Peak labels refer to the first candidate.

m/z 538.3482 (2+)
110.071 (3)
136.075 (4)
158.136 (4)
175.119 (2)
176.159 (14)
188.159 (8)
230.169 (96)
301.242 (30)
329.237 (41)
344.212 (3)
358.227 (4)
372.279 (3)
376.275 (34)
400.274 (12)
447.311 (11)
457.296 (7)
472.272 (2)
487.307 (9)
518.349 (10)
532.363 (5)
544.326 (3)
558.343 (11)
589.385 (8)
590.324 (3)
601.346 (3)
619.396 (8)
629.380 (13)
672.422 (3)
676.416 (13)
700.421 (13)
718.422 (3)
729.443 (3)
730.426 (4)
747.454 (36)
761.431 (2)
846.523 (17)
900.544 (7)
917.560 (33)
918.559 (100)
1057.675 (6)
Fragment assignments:
intact tag	230.169
a(1)	301.242
b(1)	329.237
a(2)	372.279
y(1)	376.275
b(2)	400.274
y(2)	447.311
b(3)	487.307
y(3)	518.349
b(4)	558.343
y(4)	589.385
b(5)	629.380
a(6)	672.422
y(5)	676.416
b(6)	700.421
y(6)-H2O	729.443
y(6)-NH3	730.426
y(6)	747.454
Peptide: [+229.1629]-VASAAAK[+229.1629]
Confidence: confident, 99%
PTMs: a TMT 6/10/11-plex tag on the N-terminus and a TMT 6/10/11-plex tag on K7; Monoisotopic mass: 1074.6803 Da; Precursor mass error: +1.4 ppm; Share of listed intensity explained: 59%; Organism: Nematostella vectensis

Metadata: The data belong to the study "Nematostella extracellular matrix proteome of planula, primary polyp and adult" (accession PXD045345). The sample derives from Nematostella vectensis. The sample: material: decellularized mesoglea (extracellular matrix). The enzyme used for digestion was trypsin. Mass spectrometer: Q Exactive.